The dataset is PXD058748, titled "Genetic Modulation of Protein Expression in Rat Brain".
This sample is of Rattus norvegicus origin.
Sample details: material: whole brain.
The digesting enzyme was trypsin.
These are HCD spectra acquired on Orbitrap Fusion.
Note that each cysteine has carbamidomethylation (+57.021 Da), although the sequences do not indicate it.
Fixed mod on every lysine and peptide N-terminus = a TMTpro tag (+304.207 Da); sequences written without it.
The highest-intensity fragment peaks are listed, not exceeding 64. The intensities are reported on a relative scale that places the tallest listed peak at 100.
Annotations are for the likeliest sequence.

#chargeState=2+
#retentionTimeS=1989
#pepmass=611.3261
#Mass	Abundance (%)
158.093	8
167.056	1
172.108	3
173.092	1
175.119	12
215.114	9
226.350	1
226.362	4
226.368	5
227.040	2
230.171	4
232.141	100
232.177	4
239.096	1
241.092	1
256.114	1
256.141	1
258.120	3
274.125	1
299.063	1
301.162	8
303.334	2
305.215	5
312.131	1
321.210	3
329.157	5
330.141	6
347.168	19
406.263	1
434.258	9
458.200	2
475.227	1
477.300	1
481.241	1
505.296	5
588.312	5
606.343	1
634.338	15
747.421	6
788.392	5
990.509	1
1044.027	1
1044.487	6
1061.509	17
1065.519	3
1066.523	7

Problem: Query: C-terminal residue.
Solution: Arginine, symbol R.

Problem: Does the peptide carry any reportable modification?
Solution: No, none to report.

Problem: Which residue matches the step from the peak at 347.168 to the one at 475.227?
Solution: The gap is 128.059, which matches glutamine (Q), residue mass 128.059.

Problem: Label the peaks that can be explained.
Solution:
y1 175.12
y2 232.14
y3 347.17
y4 475.23
y5 588.31
y7 788.39
b1 434.26
b2 505.30
b3 634.34
b4 747.42
b6 990.51
y1-NH3 158.09
y2-NH3 215.11
y3-H2O 329.16
y3-NH3 330.14
y4-NH3 458.20
a1 406.26
a2 477.30
a3 606.34
tag ion 305.22

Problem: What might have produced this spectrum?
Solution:
1. EAEIQDGR, 99%

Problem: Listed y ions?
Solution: y1, y2, y3, y4, y5 and y7.

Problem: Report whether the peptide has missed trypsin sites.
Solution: No site was missed.

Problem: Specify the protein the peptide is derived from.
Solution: Periaxin (Prx, Q63425), residues 1011 to 1018.